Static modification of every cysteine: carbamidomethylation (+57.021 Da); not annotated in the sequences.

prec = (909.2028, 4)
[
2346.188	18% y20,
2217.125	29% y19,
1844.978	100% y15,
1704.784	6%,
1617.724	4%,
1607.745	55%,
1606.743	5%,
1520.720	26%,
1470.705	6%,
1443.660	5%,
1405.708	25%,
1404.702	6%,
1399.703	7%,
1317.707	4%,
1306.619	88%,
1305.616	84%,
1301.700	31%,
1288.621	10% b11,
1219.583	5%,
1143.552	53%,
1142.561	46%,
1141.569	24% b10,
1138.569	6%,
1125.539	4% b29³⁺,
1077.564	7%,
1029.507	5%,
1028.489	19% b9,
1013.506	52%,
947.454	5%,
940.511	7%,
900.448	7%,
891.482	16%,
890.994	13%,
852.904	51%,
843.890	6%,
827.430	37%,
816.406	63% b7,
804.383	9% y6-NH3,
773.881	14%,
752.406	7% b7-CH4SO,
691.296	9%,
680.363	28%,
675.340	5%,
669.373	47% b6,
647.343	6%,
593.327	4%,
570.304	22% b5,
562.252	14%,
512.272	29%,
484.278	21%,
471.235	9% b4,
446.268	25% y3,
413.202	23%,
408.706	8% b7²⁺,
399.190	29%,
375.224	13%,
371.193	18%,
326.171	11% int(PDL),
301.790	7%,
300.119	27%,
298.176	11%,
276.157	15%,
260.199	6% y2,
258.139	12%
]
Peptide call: HGYLVVM(+15.99)PDLFEGDTVPLNRPEGFLIM(+15.99)DWLK [good]
Modified residues: oxidation on M7 and oxidation on M27 | Elemental formula: C168H253N39O47S2 | Theoretical neutral mass: 3632.8047 Da | Error: -6.2 ppm | Share of listed intensity explained: 30% | Bonds covered: 11 of 30 | Measured neutral mass: 3632.782 Da
Likely interfering peptide: LPSDVYEWFSFAVEK, charge 2, m/z 908.94; its peaks: y2 276.16, b3 298.18, y3 375.22, b4 413.20, b5 512.27, y5 593.33, y6 680.36, y7 827.43, y8 1013.51, y10 1305.62, y13 1606.74

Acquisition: Taxon: Sordaria macrospora. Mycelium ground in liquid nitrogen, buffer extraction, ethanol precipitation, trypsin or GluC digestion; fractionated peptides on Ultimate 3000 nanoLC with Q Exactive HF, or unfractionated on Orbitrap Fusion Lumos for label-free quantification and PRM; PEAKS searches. Sample conditions: strain: R19027 (wild type); genotype: wild type; genome: PRJNA391581; material: mycelium; time: 7 days; medium: BMM liquid medium; method: trypsin digestion, pH 8. The proteins were cleaved with trypsin.